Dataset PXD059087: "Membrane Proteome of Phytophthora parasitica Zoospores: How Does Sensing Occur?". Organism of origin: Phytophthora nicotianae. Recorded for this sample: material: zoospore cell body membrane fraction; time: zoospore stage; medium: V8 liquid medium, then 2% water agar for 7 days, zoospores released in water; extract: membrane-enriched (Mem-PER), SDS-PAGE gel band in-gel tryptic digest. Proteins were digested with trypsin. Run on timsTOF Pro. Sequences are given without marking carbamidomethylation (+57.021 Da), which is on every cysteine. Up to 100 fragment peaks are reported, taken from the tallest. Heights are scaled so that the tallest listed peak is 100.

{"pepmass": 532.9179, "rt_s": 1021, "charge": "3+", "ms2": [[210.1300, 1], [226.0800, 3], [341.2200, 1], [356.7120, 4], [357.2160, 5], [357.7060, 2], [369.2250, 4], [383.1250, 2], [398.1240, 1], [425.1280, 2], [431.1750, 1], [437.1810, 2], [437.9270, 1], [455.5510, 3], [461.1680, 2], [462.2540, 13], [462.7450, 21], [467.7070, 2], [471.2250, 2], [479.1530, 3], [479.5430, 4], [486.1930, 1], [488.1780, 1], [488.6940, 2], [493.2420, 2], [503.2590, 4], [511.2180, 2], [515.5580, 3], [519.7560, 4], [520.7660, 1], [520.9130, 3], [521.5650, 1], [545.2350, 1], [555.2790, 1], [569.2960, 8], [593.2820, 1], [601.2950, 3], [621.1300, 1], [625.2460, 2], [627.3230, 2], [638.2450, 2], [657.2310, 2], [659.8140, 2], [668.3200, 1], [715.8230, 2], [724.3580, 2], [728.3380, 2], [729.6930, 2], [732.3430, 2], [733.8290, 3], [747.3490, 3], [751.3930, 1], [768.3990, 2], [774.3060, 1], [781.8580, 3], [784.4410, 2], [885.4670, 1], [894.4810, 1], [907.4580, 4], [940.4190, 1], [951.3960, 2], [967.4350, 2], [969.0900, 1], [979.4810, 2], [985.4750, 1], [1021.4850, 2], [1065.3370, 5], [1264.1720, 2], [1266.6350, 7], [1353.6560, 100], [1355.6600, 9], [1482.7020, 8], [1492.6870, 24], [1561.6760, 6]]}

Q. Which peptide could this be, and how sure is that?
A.
  NESEVDPDWRPPR: 99%

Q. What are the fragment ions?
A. y3 +PPR (369.23); y7^2 (462.25); y8^2 +D (519.76); y9^2 +V (569.30); y10 +E (1266.64); y11 +S (1353.66); y12 +E (1482.70); y8-17 (1021.49); y11-18^2 (668.32); b2-18 (226.08); b6-17 (657.23)